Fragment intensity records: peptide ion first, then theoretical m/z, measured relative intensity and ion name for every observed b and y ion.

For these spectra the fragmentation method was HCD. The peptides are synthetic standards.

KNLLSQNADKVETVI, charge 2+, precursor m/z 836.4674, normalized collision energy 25
770.9201;10000 <b14++> | 721.3859;3416 <b13++> | 670.8621;2559 <b12++> | 469.3133;1648 <b4> | 606.3408;1310 <b11++> |
1203.6216;961 <y11> | 984.5109;911 <b9> | 1211.6743;812 <b11> | 1340.7168;626 <b12> | 869.4839;563 <b8> |
1112.6058;526 <b10> | 356.2292;493 <b3> | 684.4039;446 <b6> | 556.3453;411 <b5> | 1316.7056;398 <y12> |
231.1703;353 <y2> | 461.2606;334 <y4> | 798.4468;313 <b7> | 243.1452;261 <b2> | 332.2180;253 <y3> |
688.4240;230 <y6>

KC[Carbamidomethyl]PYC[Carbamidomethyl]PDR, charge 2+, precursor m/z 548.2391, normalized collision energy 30
807.3454;10000 <y6> | 967.3760;2126 <y7> | 289.1329;1787 <b2> | 484.1917;1323 <y7++> | 404.1763;969 <y6++> |
175.1190;839 <y1> | 710.2927;618 <y5> | 547.2293;611 <y4> | 387.1987;486 <y3> | 921.3593;239 <b7>

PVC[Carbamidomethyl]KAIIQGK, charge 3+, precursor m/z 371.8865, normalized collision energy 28
445.2769;10000 <y4> | 459.2655;9727 <y8++> | 508.7997;6943 <y9++> | 558.3610;4722 <y5> | 204.1343;4468 <y2> |
629.3981;3899 <y6> | 332.1928;3892 <y3> | 278.6492;2698 <b5++> | 197.1284;2463 <b2> | 147.1128;2428 <y1> |
757.4930;2134 <y7> | 485.2541;2078 <b4> | 357.1591;1858 <b3> | 335.1913;1836 <b6++> | 556.2912;1810 <b5> |
669.3752;1459 <b6> | 243.1307;1155 <b4++> | 379.2502;935 <y7++> | 279.6841;922 <y5++> | 782.4593;377 <b7> |
223.1421;329 <y4++>

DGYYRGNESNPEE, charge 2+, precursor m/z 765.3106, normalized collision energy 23
374.1558;10000 <y3> | 1156.4653;8462 <b10> | 691.7840;1221 <b12++> | 1042.4225;973 <b9> | 955.3904;775 <b8> |
578.7363;732 <b10++> | 627.2627;728 <b11++> | 488.1987;652 <y4> | 655.2834;315 <b5> | 826.3478;307 <b7> |
336.1190;237 <b3> | 575.2308;235 <y5> | 148.0604;221 <y1> | 1194.5022;184 <y10> | 277.1030;162 <y2> |
1031.4388;111 <y9> | 679.2864;97 <y11++> | 704.2733;97 <y6> | 1382.5608;91 <b12> | 875.3377;90 <y8> |
521.7148;72 <b9++> | 597.7547;46 <y10++> | 712.3049;39 <b6> | 478.1989;39 <b8++> | 499.1823;38 <b4> |
818.3163;35 <y7> | 707.7971;29 <y12++>

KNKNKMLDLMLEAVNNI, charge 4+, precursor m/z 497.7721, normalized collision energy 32
608.8307;10000 <b10++> | 543.3104;8545 <b9++> | 665.3727;3462 <b11++> | 729.8940;2384 <b12++> | 765.4125;2305 <b13++> |
132.1019;1993 <y1> | 486.7684;1796 <b8++> | 429.2549;770 <b7++> | 246.1448;651 <y2> | 814.9468;613 <b14++> |
485.2831;447 <b4> | 857.5026;428 <b7> | 871.9682;420 <b15++> | 372.7129;412 <b6++> | 530.2933;285 <y5> |
371.2401;257 <b3> | 613.3780;251 <b5> | 459.2562;229 <y4>

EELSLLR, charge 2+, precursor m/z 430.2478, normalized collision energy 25
488.3191;10000 <y4> | 601.4032;4250 <y5> | 401.2871;4109 <y3> | 288.2030;3999 <y2> | 301.2052;1860 <y5++> |
259.0925;1770 <b2> | 175.1190;1671 <y1> | 730.4457;234 <y6> | 244.6632;216 <y4++> | 372.1765;100 <b3> |
365.7265;23 <y6++> | 459.2086;18 <b4> | 572.2926;4 <b5>

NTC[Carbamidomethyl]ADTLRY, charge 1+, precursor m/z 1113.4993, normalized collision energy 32
552.3140;10000 <y4> | 932.4254;2172 <b8> | 663.2403;1108 <b6> | 562.1926;1078 <b5> | 667.3409;1007 <y5> |
376.1285;886 <b3> | 738.3781;795 <y6> | 447.1656;753 <b4> | 451.2664;709 <y3> | 999.4564;635 <y8> |
338.1823;558 <y2> | 216.0979;551 <b2>

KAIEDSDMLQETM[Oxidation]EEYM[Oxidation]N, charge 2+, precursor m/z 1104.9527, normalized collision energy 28
280.0962;10000 <y2> | 443.1595;7163 <y3> | 1003.4765;7153 <b9> | 1131.5350;4915 <b10> | 890.3924;4155 <b8> |
1260.5776;3474 <b11> | 759.3519;3059 <b7> | 557.2930;1943 <b5> | 819.3553;1683 <b14++> | 313.2234;1593 <b3> |
949.3278;1371 <y7> | 442.2660;1246 <b4> | 883.8766;1208 <b15++> | 701.2447;1072 <y5> | 1361.6254;1056 <b12> |
848.2801;998 <y6> | 1206.4290;967 <y9> | 572.2021;811 <y4> | 644.3250;724 <b6> | 681.3163;638 <b12++> |
200.1394;502 <b2>

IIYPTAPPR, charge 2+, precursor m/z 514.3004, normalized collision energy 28
638.3621;10000 <y6> | 401.2163;6328 <y7++> | 319.6847;5869 <y6++> | 801.4254;5625 <y7> | 227.1754;5566 <b2> |
541.3093;1675 <y5> | 369.2245;1135 <y3> | 390.2387;974 <b3> | 440.2616;737 <y4> | 914.5094;363 <y8> |
175.1190;129 <y1> | 271.1583;121 <y5++> | 659.3763;61 <b6>

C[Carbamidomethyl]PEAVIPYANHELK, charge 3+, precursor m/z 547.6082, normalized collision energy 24
486.2509;10000 <y8++> | 971.4945;5815 <y8> | 557.2388;5649 <b5> | 670.3229;4014 <b6> | 711.3784;2228 <y6> |
874.4418;1593 <y7> | 542.7929;1499 <y9++> | 692.3670;1042 <y12++> | 691.3139;1008 <b12++> | 260.1969;1006 <y2> |
458.1704;927 <b4> | 387.1333;895 <b3> | 740.8934;858 <y13++> | 640.3413;839 <y5> | 592.3271;731 <y10++> |
627.8457;591 <y11++> | 147.1128;520 <y1> | 258.0907;436 <b2> | 356.1928;425 <y6++> | 389.2395;211 <y3> |
526.2984;211 <y4> | 930.4390;206 <b8> | 747.8559;186 <b13++> | 1084.5786;129 <y9> | 437.7245;127 <y7++>